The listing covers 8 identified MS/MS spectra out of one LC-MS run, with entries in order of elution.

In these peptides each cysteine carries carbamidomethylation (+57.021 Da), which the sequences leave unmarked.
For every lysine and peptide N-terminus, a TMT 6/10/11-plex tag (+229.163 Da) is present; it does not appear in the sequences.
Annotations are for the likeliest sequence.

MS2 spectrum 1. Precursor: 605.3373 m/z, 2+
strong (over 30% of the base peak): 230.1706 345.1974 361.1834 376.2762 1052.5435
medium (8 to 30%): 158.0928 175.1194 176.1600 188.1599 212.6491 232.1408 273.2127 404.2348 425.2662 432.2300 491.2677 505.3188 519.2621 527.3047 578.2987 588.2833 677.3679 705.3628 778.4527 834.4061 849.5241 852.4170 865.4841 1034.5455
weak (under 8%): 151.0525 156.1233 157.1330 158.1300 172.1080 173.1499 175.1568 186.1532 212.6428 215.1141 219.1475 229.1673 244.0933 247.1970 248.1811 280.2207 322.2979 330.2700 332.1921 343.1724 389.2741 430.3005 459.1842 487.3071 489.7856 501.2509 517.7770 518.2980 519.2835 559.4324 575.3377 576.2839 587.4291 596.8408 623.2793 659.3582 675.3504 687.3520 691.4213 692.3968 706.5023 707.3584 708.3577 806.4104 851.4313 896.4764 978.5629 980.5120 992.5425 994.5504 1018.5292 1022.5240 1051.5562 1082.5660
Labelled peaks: cleaved tag at 230.1706, b1 at 345.1974, y1 at 376.2762, a2 at 404.2348, b2 at 432.2300, y2-18 at 487.3071, a3 at 491.2677, b3-18 at 501.2509, y2 at 505.3188, b3 at 519.2621, b4-18 at 588.2833, a5 at 677.3679, b5-18 at 687.3520, y4 at 691.4213, b5 at 705.3628, y5 at 778.4527, a6 at 806.4104, b6 at 834.4061, y6 at 865.4841
Possible peptides:
- DSSSVEK: 0.98
Theoretical neutral mass: 1208.6654 Da
Protein match: Heterogeneous nuclear ribonucleoprotein A/B (Hnrnpab, Q99020)
Protein's organism: Mus musculus

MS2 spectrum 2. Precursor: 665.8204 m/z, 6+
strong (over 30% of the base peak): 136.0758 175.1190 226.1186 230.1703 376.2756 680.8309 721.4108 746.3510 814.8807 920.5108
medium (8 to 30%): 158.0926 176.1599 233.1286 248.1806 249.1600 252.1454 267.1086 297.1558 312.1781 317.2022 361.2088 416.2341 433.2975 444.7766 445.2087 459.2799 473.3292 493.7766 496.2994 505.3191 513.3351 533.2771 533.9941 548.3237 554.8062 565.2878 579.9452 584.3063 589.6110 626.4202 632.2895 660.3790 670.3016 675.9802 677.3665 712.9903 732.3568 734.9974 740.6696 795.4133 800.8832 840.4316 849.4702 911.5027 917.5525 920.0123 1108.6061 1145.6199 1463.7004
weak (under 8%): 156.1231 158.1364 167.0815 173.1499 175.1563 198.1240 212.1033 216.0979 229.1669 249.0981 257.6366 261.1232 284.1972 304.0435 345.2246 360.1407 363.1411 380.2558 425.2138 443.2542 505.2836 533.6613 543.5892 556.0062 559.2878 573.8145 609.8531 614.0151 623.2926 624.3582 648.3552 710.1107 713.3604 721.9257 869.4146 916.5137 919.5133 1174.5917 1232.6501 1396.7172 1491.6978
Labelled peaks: imm(Y) at 136.0758, y1-17 at 158.0926, y1 at 175.1190, cleaved tag at 230.1703, PQA internal at 297.1558, y2 at 312.1781, b1 at 317.2022, y6^2 at 361.2088, PQAQ internal at 425.2138, b6^2 at 443.2542, PPYS internal at 445.2087, y4 at 496.2994, a3 at 505.2836, b3 at 533.2771, b13^3 at 543.5892, b8^2 at 565.2878, y5 at 624.3582, b15^3 at 632.2895, b16^3 at 670.3016, b11^2 at 680.8309, b17^3 at 712.9903, y6 at 721.4108, b12^2 at 746.3510, y14^2 at 795.4133, b13^2 at 814.8807, y7 at 849.4702, y8 at 920.5108, y10 at 1145.6199, y11 at 1232.6501, a12 at 1463.7004, b12 at 1491.6978
Possible peptides:
- SSEPVREDSSGMHHENQTYPPYSPQAQPQAIHR: 0.99
Theoretical neutral mass: 3988.8714 Da
Protein match: Tight junction protein 1 (Tjp1, P39447)
Protein's organism: Mus musculus

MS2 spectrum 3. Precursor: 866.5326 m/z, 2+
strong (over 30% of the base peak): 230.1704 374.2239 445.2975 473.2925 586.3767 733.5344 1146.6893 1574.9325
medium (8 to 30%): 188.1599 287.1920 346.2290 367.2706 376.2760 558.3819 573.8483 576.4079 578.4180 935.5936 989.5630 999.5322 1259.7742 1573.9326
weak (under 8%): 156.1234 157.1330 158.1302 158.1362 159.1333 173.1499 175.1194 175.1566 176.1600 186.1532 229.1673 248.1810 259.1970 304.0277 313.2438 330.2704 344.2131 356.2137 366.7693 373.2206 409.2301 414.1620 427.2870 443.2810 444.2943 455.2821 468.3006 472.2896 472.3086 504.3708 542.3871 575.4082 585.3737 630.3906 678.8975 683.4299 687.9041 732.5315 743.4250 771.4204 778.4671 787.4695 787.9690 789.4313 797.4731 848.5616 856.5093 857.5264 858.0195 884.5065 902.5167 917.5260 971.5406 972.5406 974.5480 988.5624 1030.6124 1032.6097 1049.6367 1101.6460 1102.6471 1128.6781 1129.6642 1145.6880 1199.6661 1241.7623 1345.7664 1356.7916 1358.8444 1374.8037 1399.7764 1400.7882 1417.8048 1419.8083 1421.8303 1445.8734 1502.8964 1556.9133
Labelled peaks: cleaved tag at 230.1704, a1 at 259.1970, b1 at 287.1920, a2 at 346.2290, b2-18 at 356.2137, b2 at 374.2239, y1 at 376.2760, PNSD internal at 414.1620, a3 at 445.2975, b3-18 at 455.2821, b3 at 473.2925, a4 at 558.3819, y6^2 at 573.8483, b4 at 586.3767, y7^2 at 630.3906, b9^2 at 678.8975, b5 at 683.4299, y2 at 733.5344, PNSDK internal at 771.4204, b6 at 797.4731, y3 at 848.5616, a7 at 856.5093, precursor-18^2 at 857.5264, precursor-17^2 at 858.0195, b7 at 884.5065, y4 at 935.5936, a8 at 971.5406, a8 M+1 at 972.5406, b8 at 999.5322, y5-17 at 1032.6097, y5 at 1049.6367, y6-18 at 1128.6781, y6-17 at 1129.6642, y6 at 1146.6893, y7-18 at 1241.7623, y7 at 1259.7742, b9 at 1356.7916, y8 at 1358.8444, y9 at 1445.8734
Possible peptides:
- GSVLPNSDKK: 0.99
Theoretical neutral mass: 1731.0499 Da
Protein match: Sterol carrier protein 2 (Scp2, P32020)
Protein's organism: Mus musculus

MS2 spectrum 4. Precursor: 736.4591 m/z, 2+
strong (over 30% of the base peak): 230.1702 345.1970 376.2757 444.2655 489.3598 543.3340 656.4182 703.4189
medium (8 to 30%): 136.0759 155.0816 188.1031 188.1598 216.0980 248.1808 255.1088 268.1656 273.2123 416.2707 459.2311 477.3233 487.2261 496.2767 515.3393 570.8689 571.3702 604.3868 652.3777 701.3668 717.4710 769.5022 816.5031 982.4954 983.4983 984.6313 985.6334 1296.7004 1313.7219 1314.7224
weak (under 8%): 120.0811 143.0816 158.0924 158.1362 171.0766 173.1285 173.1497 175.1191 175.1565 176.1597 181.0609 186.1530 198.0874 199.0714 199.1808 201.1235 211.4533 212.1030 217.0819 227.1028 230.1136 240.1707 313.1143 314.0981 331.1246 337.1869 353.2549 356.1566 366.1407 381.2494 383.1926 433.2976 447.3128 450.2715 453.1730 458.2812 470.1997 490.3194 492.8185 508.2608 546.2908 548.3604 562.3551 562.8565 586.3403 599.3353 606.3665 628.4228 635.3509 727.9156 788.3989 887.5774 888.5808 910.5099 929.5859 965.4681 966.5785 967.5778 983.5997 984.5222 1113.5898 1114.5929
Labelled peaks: cleaved tag at 230.1702, b1 at 345.1970, y1 at 376.2757, a2 at 416.2707, b2 at 444.2655, y2 at 477.3233, a3 at 515.3393, b3 at 543.3340, y3 at 606.3665, a4 at 628.4228, b4 at 656.4182, y4 at 703.4189, b5 at 769.5022, y5 at 816.5031, y6 at 929.5859
Possible peptides:
- DVVILPETK: 0.99
Theoretical neutral mass: 1470.9063 Da
Protein match: Microtubule-associated protein 4 (Map4, P27546)
Protein's organism: Mus musculus

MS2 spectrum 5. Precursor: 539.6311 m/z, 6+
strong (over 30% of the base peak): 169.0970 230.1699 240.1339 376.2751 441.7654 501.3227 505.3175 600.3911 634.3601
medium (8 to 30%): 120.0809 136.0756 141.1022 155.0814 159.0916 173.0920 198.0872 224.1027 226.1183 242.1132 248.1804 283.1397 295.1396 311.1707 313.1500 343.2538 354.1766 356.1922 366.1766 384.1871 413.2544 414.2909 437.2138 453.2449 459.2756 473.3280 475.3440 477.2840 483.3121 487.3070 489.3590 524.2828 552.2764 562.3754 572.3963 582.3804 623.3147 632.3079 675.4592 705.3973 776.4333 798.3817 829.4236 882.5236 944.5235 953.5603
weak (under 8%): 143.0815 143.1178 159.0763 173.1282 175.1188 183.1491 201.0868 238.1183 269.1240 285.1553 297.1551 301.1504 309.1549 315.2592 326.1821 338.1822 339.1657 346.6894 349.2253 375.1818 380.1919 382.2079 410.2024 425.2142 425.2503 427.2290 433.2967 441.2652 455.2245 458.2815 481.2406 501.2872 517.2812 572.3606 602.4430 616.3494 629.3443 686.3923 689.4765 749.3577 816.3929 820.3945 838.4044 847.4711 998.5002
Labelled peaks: PGS-18 internal at 224.1027, PAG internal at 226.1183, cleaved tag at 230.1699, AAP internal at 240.1339, PGS internal at 242.1132, PAGG internal at 283.1397, GGAV internal at 285.1553, AAPG internal at 297.1551, AAPA internal at 311.1707, APGS internal at 313.1500, a1 at 315.2592, b1 at 343.2538, PAGGA internal at 354.1766, y1 at 376.2751, PGSAA internal at 384.1871, b2 at 414.2909, PAGGAV internal at 453.2449, PAAGSA internal at 455.2245, a3 at 473.3280, PGSAAP internal at 481.2406, b3-18 at 483.3121, y2-18 at 487.3070, b3 at 501.3227, y2 at 505.3175, a4 at 572.3963, b4-18 at 582.3804, b4 at 600.3911, y3-18 at 616.3494, y3 at 634.3601, y4 at 705.3973, y5 at 776.4333, y6 at 847.4711, b8 at 882.5236, y7 at 944.5235, b9 at 953.5603
Possible peptides:
- LASVPAGGAVAVSAAPGSAAPAAGSAPAAAEEK: 0.90
Theoretical neutral mass: 3231.7505 Da

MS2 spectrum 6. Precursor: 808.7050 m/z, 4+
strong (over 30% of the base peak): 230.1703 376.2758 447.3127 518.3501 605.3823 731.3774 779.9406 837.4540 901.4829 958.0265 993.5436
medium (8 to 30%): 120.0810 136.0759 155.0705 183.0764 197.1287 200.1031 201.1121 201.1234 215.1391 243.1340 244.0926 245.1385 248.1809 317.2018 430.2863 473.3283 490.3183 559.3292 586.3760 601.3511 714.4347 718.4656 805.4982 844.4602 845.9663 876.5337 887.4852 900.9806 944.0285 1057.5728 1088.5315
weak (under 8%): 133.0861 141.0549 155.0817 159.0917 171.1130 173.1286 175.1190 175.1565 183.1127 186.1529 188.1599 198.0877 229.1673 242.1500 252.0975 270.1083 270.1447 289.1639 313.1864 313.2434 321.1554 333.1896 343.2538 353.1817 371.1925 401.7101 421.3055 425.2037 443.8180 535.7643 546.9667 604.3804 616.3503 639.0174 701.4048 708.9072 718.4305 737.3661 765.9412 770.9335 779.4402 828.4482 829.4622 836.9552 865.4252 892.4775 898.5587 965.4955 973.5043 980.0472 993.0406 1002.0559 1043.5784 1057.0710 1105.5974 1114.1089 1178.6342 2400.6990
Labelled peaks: SL-28 internal at 173.1286, SL-18 internal at 183.1127, AQ internal at 200.1031, SL internal at 201.1234, LE-28 internal at 215.1391, cleaved tag at 230.1703, QI internal at 242.1500, LE internal at 243.1340, DQ internal at 244.0926, QIA internal at 313.1864, b1 at 317.2018, QLE-18 internal at 353.1817, QLE internal at 371.1925, y1 at 376.2758, b2 at 430.2863, y2 at 447.3127, y3 at 518.3501, b3 at 559.3292, DLK internal at 586.3760, KDQ internal at 601.3511, y4 at 605.3823, b4 at 616.3503, DLKD internal at 701.4048, LKDQ internal at 714.4347, y5 at 718.4656, b5 at 731.3774, b10-18^2 at 770.9335, b10^2 at 779.9406, y6 at 805.4982, b11-18^2 at 828.4482, b11^2 at 837.4540, b6 at 844.4602, y7 at 876.5337, b12-18^2 at 892.4775, b12^2 at 901.4829, b13^2 at 958.0265, b7 at 973.5043, b14^2 at 993.5436, b15^2 at 1057.5728, b8 at 1088.5315, b16-17^2 at 1105.5974, b16^2 at 1114.1089, b17^2 at 1178.6342
Possible peptides:
- SLEGDLEDLKDQIAQLEASLSAAK: 0.99
Theoretical neutral mass: 3230.7854 Da
Protein match: Lamin-B1 (Lmnb1, P14733)
Protein's organism: Mus musculus

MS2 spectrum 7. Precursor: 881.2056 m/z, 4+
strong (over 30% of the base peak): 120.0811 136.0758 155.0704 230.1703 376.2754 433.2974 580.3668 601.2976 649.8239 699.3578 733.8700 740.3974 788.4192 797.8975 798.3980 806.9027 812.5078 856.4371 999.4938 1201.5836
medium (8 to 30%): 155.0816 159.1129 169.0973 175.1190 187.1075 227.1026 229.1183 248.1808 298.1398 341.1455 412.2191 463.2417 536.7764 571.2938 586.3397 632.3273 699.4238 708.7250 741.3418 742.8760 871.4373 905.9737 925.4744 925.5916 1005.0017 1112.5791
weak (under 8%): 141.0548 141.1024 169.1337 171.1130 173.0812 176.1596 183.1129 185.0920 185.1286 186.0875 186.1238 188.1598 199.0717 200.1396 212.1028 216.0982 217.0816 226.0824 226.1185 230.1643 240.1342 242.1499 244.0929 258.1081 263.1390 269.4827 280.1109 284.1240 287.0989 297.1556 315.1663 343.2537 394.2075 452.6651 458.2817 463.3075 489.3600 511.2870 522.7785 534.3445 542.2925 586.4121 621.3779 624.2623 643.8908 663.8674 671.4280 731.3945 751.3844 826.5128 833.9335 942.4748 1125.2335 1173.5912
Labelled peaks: imm(F) at 120.0811, VS-28 internal at 159.1129, VS-18 internal at 169.0973, VA internal at 171.1130, AN internal at 186.0875, VS internal at 187.1075, ES-18 internal at 199.0717, SQ internal at 216.0982, ES internal at 217.0816, EP internal at 227.1026, EV internal at 229.1183, cleaved tag at 230.1703, IGA internal at 242.1499, VSQ-18 internal at 297.1556, VSQ internal at 315.1663, y1 at 376.2754, PVSQ internal at 412.2191, y2 at 433.2974, b7^2 at 463.2417, PVSQV internal at 511.2870, b8^2 at 536.7764, y3 at 580.3668, b9^2 at 601.2976, b4 at 632.3273, b10^2 at 649.8239, b11^2 at 699.3578, b5 at 731.3945, b12-18^2 at 733.8700, y4 at 740.3974, b12^2 at 742.8760, b6 at 788.4192, b13-18^2 at 797.8975, b13-18^2 M+1 at 798.3980, b13^2 at 806.9027, b14^2 at 856.4371, y5 at 871.4373, b15^2 at 905.9737, b7 at 925.4744, y6 at 942.4748, y7 at 999.4938, b17-18^2 at 1005.0017, y8 at 1112.5791, a9 at 1173.5912, b9 at 1201.5836
Possible peptides:
- AMAEVGHFEPVSQVVESVANVIGAMCFGK: 0.99
Theoretical neutral mass: 3520.7922 Da
Protein match: Cytochrome P450 1A2 (Cyp1a2, P00186)
Protein's organism: Mus musculus

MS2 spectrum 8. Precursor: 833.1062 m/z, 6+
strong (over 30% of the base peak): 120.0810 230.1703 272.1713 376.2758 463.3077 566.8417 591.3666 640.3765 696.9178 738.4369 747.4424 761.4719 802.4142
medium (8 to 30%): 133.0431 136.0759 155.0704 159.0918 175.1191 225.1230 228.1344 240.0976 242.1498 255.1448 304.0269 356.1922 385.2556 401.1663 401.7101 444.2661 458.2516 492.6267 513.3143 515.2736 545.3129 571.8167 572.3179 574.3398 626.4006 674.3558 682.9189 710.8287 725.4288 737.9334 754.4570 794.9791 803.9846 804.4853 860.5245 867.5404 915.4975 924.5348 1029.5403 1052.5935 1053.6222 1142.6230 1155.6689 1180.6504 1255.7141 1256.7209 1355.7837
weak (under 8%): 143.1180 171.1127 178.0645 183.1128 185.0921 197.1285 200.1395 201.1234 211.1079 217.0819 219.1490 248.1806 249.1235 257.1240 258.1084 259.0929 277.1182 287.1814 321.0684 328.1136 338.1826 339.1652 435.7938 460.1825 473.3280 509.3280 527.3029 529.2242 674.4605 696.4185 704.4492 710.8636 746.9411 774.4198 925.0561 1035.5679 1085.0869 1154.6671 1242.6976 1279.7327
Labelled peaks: imm(F) at 120.0810, imm(C(cam)) at 133.0431, imm(Y) at 136.0759, GL-28 internal at 143.1180, GL internal at 171.1127, LS-18 internal at 183.1128, PV internal at 197.1285, VQ-28 internal at 200.1395, LS internal at 201.1234, SE internal at 217.0819, VQ internal at 228.1344, cleaved tag at 230.1703, LQ internal at 242.1498, EF-28 internal at 249.1235, QQ internal at 257.1240, EE internal at 259.0929, EF internal at 277.1182, y3-18^2 at 287.1814, CC internal at 321.0684, VQQ internal at 356.1922, y1 at 376.2758, PTSD internal at 401.1663, b4^2 at 435.7938, y2 at 463.3077, b5^2 at 509.3280, PTSDGA internal at 529.2242, b6^2 at 566.8417, y3-17 at 574.3398, y3 at 591.3666, b7^2 at 640.3765, b2 at 674.4605, b8^2 at 696.9178, y4 at 704.4492, b9-18^2 at 738.4369, b9^2 at 747.4424, y5 at 761.4719, b10-18^2 at 794.9791, b10^2 at 803.9846, b10^2 M+1 at 804.4853, b11^2 at 860.5245, y6 at 924.5348, y7-17 at 1035.5679, y7 at 1052.5935, y8 at 1180.6504
Possible peptides:
- SKPVFDFLTILQCCPTSDGAAAAILSSEEFVQQYGLQSK: 0.90
Theoretical neutral mass: 4992.5862 Da
Protein match: Sterol carrier protein 2 (Scp2, P32020)
Protein's organism: Mus musculus
Likely also present: DVTEQLNLVTTWLQLQIPR, 3+, precursor 832.81. Ions: y1 at 175.1191, y2 at 272.1713, y3 at 385.2556, b2 at 444.2661, y4 at 513.3143, b3 at 545.3129, y5 at 626.4006, b4 at 674.3558, y6 at 754.4570, b5 at 802.4142, y7 at 867.5404, b6 at 915.4975, b7 at 1029.5403, y8 at 1053.6222, b8 at 1142.6230, y9 at 1154.6671, y10 at 1255.7141

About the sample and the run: organism=Mus musculus. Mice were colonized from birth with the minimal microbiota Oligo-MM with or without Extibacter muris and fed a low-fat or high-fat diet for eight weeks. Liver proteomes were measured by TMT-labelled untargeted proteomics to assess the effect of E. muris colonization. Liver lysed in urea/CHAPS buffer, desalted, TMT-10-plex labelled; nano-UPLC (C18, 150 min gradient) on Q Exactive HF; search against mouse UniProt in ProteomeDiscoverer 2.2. Sample conditions: material: liver. Digestion: trypsin. Tandem mass spectra were obtained on Q Exactive HF.